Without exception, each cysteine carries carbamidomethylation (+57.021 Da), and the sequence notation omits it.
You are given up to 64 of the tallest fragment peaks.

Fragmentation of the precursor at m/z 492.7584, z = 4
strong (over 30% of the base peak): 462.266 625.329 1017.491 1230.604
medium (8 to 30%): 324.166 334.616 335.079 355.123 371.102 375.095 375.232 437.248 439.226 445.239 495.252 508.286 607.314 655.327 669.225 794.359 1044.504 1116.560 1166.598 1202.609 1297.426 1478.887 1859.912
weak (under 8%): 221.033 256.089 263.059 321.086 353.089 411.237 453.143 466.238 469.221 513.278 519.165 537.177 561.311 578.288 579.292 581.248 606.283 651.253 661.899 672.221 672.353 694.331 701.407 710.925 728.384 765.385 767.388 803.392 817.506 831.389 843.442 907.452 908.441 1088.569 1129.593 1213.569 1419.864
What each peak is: 324.166 [b3], 375.232 [y3], 437.248 [b4], 439.226 [internal-PQVN], 445.239 [y4-NH3], 462.266 [y4], 469.221 [internal-HIAM(+15.99)], 508.286 [b5], 607.314 [y5-H2O], 625.329 [y5], 655.327 [b6], 672.353 [b12++], 728.384 [b7-CH4SO], 1017.491 [b9], 1088.569 [a10], 1116.560 [b10], 1166.598 [b11-CH4SO], 1202.609 [a11], 1213.569 [b11-NH3], 1230.604 [b11]
Top candidate: SVHIAM(+15.99)HPQVNIYSVTR
Confidence: 98%
Bond coverage: 10 of 16
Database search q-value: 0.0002
Organism: Mus musculus
Termini: one end was not made by the enzyme
Order not fixed by the main ion series: S1-H3, H7-Q9, V15-R17

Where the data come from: The sample was taken from Mus musculus. Recorded for this sample: treatment: proximity-dependent biotinylation of Lima1 interactors; extract: anti-biotin antibody enrichment of biotinylated peptides. Digestion: trypsin. Data acquired on timsTOF Pro. Multiply charged fragments may be listed at their singly charged m/z, since the data were charge-deconvoluted.